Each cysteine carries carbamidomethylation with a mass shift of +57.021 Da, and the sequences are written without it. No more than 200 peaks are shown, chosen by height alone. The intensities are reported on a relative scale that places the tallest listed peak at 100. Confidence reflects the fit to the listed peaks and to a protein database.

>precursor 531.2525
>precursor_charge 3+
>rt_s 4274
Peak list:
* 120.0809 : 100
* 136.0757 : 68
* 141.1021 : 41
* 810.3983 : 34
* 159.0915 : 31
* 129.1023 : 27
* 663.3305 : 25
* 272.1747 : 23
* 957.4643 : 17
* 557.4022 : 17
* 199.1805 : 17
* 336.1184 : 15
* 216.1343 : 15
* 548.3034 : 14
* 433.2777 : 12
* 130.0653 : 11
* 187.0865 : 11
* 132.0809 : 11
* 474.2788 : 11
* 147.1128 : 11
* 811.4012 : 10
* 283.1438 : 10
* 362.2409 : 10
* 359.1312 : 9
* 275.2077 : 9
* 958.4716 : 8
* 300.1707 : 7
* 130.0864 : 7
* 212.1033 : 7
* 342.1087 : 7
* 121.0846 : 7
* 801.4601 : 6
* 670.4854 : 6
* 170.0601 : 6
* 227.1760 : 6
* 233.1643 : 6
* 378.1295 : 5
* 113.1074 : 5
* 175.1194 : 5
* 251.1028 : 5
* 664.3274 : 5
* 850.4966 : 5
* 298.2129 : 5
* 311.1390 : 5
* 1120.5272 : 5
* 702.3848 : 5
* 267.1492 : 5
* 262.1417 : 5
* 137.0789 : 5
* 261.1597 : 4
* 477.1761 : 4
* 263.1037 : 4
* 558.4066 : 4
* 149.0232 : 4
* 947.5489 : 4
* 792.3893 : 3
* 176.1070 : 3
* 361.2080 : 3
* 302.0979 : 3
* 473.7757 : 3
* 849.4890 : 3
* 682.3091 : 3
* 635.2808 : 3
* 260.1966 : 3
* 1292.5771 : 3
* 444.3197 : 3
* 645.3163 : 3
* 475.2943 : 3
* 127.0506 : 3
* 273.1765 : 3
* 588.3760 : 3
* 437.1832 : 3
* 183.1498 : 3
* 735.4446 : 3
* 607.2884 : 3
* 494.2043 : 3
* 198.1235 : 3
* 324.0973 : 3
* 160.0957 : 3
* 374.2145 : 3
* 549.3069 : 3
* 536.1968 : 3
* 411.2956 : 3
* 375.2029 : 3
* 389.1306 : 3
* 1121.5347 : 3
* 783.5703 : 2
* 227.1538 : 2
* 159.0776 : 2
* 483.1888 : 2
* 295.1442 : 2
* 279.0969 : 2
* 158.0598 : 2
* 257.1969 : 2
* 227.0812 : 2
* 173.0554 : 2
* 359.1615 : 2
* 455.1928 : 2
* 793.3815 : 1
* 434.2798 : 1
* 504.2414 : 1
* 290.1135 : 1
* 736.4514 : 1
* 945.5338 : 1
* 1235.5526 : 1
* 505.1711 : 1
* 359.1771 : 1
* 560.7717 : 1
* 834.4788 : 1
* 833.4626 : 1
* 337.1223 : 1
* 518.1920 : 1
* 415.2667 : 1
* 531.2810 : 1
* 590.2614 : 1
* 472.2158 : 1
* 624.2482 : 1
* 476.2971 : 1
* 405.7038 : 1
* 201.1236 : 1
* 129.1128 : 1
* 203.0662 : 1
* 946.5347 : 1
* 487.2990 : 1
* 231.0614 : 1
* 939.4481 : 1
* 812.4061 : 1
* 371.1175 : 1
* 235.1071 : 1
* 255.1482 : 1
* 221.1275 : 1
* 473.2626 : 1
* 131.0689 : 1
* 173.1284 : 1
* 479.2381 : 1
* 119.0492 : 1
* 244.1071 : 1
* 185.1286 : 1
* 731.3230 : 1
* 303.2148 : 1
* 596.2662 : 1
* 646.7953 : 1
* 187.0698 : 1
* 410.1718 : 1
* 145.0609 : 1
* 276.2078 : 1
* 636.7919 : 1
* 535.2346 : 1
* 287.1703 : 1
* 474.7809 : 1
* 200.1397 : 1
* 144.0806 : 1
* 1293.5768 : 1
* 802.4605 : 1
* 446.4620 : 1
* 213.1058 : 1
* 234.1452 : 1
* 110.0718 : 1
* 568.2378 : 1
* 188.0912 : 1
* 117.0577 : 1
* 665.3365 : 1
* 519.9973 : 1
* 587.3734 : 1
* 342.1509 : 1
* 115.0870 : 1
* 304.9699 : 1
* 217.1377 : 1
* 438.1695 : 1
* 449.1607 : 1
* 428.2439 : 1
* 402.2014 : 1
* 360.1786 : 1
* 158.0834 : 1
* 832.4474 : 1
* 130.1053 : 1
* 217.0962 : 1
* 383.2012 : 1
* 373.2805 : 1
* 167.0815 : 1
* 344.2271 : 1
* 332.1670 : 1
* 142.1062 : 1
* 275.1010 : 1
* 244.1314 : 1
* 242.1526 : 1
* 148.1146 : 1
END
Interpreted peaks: y1 147.1128 | y2 275.2077 | y3 362.2409 | y4 433.2777 | y5 548.3034 | y6 663.3305 | y6^2+ 332.1670 | y7 810.3983 | y7^2+ 405.7038 | y8 957.4643 | y8^2+ 479.2381 | y9 1120.5272 | y9^2+ 560.7717 | y10 1235.5526 | y11 1292.5771 | y11^2+ 646.7953 | b2 300.1707 | b4 472.2158 | b5 635.2808 | y1-18 129.1023 | y1-17 130.0864 | y2-18 257.1969 | y3-18 344.2271 | y4-18 415.2667 | y6-18 645.3163 | y7-18 792.3893 | y8-18 939.4481 | y12-17^2+ 731.3230 | a2 272.1747 | a5 607.2884 | internal GD-28 145.0609 | internal AS 159.0776 | internal GD 173.0554 | internal DA 187.0698 | internal SK-18 198.1235 | internal DD-28 203.0662 | internal SK 216.1343 | internal DD 231.0614 | internal FD-28 235.1071 | internal WG 244.1071 | internal DY-28 251.1028 | internal FD 263.1037 | internal FF-28 267.1492 | internal DY 279.0969 | internal YF-28 283.1438 | internal ASK 287.1703 | internal FF 295.1442 | internal DDA 302.0979 | internal YF 311.1390 | internal GDY 336.1184 | internal FDD 378.1295 | internal DDAS 389.1306 | internal DASK 402.2014 | internal FFD 410.1718 | internal GDYF 483.1888 | F immonium 120.0809 | Y immonium 136.0757 | W immonium 159.0915 | F immonium M+1 121.0846 | Y immonium M+1 137.0789 | y1 M+1 148.1146 | W immonium M+1 160.0957 | internal SK M+1 217.1377 | a2 M+1 273.1765 | y2 M+1 276.2078 | internal GDY M+1 337.1223 | y4 M+1 434.2798 | y5 M+1 549.3069 | y7 M+1 811.4012 | y7 M+2 812.4061 | y8 M+1 958.4716 | y9 M+1 1121.5347 | y11 M+1 1293.5768
Best match: LWGDYFFDDASKK
How sure: fairly high
PTMs: none; Molecular formula: C76H102N16O22; Calculated mass: 1590.7355 Da; Precursor mass error: +0.1 ppm; Explained intensity: 61%; Bond coverage: 11 of 12; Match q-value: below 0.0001; Observed mass: 1590.736 Da

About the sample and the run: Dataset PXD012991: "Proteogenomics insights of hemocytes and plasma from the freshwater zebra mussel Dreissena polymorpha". Sample organism: Dreissena polymorpha. The protease here was trypsin. The mass spectrometer used for acquisition was Q Exactive.